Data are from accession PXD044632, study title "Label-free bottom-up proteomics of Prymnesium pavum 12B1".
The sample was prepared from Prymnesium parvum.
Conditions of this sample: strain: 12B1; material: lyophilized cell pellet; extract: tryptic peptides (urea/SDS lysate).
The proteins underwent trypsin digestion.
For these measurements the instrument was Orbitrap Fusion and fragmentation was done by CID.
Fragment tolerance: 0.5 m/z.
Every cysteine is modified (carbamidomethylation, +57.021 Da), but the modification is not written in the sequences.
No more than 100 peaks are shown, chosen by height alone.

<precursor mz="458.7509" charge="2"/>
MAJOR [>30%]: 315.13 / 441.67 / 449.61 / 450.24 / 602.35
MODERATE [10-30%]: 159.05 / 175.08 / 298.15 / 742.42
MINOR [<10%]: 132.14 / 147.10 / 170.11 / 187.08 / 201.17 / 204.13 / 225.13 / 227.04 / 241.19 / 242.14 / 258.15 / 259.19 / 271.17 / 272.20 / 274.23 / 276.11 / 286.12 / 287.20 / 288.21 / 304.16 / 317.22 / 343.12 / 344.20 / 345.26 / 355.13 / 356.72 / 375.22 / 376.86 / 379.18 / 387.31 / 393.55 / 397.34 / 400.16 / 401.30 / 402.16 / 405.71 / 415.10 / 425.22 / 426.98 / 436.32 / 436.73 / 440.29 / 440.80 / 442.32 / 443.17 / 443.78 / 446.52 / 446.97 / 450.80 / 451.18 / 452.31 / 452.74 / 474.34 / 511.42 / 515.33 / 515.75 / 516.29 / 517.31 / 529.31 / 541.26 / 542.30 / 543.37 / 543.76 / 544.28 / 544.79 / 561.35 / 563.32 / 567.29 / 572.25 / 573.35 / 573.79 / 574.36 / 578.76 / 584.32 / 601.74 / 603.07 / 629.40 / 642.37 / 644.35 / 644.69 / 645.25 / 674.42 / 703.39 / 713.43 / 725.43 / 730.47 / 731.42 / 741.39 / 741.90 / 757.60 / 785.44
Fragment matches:
175.08: y1+ +R
288.21: y2+ +L
515.33: y4+ +NL
258.15: y4++
602.35: y5+ +S
730.47: y6+ +Q
315.13: b2+ +WQ
402.16: b3+ +S
516.29: b4+ +N
742.42: b6+ +LL
713.43: y6-NH3+
298.15: b2-NH3+
287.20: a2+
450.24: p-H2O++
517.31: b4+ 13C
731.42: y6+ 13C
Sequences that fit:
1) WQSNLLR (0.99)
Molecular formula: C41H65N13O11 | Monoisotopic mass: 915.4926 Da | Share of listed intensity explained: 46% | Source protein: ABC transporter domain-containing protein (AB1Y20_005877, A0AB34J0P1) | Measured neutral mass: 915.487 Da | Order not fixed by the main ion series: none